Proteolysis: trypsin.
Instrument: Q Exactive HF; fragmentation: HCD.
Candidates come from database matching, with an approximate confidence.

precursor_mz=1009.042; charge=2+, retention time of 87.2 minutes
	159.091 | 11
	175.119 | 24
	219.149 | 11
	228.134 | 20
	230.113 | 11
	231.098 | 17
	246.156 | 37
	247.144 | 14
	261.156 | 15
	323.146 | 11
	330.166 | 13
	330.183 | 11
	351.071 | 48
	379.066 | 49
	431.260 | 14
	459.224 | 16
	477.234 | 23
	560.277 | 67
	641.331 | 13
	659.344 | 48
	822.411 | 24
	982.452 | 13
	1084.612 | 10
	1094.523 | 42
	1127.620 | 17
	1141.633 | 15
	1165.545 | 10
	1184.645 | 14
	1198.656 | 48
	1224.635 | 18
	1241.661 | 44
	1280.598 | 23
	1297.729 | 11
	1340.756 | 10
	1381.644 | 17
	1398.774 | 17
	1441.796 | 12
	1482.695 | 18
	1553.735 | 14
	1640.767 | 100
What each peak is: none made
Best hit: no peptide assigned